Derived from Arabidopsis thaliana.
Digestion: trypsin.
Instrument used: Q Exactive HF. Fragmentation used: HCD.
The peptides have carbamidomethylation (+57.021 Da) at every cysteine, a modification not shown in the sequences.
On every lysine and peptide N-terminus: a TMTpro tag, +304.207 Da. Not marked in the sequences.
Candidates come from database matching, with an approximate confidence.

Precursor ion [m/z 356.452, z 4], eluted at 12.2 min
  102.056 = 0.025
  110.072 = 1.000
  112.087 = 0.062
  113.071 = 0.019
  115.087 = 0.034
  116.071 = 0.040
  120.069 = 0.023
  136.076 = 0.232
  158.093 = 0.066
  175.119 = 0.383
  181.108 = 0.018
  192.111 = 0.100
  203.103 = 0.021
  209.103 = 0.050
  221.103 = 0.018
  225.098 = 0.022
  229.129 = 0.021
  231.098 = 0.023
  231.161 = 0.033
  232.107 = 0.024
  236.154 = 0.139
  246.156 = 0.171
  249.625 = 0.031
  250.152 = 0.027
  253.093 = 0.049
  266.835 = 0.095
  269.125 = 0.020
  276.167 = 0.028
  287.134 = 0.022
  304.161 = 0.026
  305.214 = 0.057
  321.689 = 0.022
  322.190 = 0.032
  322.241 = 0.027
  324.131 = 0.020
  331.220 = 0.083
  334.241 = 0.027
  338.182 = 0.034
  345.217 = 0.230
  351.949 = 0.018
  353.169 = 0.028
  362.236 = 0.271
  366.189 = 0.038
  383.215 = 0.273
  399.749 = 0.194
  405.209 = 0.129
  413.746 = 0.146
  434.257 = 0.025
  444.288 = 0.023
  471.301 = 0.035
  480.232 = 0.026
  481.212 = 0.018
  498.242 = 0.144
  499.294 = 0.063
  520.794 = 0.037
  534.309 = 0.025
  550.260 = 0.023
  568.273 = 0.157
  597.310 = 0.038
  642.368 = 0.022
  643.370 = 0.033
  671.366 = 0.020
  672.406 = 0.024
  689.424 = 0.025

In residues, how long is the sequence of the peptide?
9 residues.

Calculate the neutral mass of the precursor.
1421.779 Da, obtained as 4 × (m/z − 1.00728).

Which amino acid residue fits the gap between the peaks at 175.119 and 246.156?
The separation is 71.037, consistent with alanine (A) at residue mass 71.037.

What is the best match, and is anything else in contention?
RVEHVDHAR
Reliability: 0.99
Not ruled out: nothing close

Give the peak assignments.
mz,ion
102.06,imm(E)
110.07,imm(H)
112.09,imm(R-NH3)
158.09,y1-NH3+
175.12,y1+
181.11,int HA-CO
192.11,y3++
209.10,int HA
225.10,int DH-CO
229.13,y2-NH3+
231.16,b1++
246.16,y2+
249.63,y4++
253.09,int DH
276.17,b4+++
305.21,intact tag
324.13,int DHA
345.22,b3++
351.95,precursor-H2O++++
366.19,y3-NH3+
383.22,y3+
413.75,b4++
480.23,y4-H2O+
481.21,y4-NH3+
498.24,y4+
520.79,b6++
597.31,y5+
672.41,b3-NH3+
689.42,b3+